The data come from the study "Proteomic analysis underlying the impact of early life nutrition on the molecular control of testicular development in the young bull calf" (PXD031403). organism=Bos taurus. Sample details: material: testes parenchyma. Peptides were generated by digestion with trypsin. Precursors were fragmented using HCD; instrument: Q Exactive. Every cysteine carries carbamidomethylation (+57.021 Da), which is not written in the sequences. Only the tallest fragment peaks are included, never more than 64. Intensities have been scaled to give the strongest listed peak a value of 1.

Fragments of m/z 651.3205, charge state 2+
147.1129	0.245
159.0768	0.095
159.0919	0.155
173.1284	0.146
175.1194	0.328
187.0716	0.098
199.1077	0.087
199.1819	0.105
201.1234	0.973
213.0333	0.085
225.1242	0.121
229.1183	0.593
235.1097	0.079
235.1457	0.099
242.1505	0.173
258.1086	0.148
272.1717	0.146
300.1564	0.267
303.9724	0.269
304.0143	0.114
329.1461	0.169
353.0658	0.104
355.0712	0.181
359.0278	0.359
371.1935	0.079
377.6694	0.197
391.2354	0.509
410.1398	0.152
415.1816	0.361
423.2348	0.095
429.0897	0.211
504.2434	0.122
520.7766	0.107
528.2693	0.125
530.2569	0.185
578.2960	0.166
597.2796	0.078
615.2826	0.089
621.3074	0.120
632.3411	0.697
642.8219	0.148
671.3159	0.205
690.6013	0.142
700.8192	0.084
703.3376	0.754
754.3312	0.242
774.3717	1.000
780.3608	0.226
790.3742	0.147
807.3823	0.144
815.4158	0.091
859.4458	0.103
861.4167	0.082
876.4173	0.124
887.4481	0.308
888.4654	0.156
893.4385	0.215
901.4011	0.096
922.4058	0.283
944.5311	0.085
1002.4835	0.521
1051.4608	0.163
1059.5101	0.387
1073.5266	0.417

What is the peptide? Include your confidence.
1. DLADLAAQEAER, 99%

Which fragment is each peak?
175.1194,y1 +R
504.2434,y4 +EAE
703.3376,y6 +AQ
774.3717,y7 +A
887.4481,y8 +L
1002.4835,y9 +D
1073.5266,y10 +A
229.1183,b2 +DL
300.1564,b3 +A
415.1816,b4 +D
528.2693,b5 +L
615.2826,y5-NH3
201.1234,a2
159.0768,int(AD-CO)
187.0716,int(AD)
258.1086,int(QE)
329.1461,int(AQE)
371.1935,int(ADLA)